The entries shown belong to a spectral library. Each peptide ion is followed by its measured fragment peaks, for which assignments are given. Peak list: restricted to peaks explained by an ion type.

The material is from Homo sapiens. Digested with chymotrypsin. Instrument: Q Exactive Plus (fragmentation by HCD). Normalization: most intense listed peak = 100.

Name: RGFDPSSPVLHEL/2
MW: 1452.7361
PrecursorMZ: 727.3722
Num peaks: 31
110.071 100 Imm-H
120.081 14 Imm-F
132.102 4 y1
197.129 5 internal PV
223.155 4 internal LH-28
239.114 4 internal HE-28
243.133 10 y2-18
249.097 3 internal HE-18
251.150 12 internal LH
267.108 22 internal HE
380.194 9 y3-18
398.203 48 y3
413.694 7 b8-18^2+
422.700 4 b8^2+
459.199 4 b4-17
472.233 6 b9^2+
476.224 88 b4
511.288 10 y4
597.306 42 b11^2+
661.827 42 b12^2+
707.407 6 y6
718.374 16 prec-18^2+
729.328 6 b7-18
747.338 12 b7
915.464 13 a9
943.460 34 b9
960.519 5 y9-18
978.522 20 y9
1028.551 27 a10
1056.545 91 b10
1193.599 4 b11
Confidence: 99%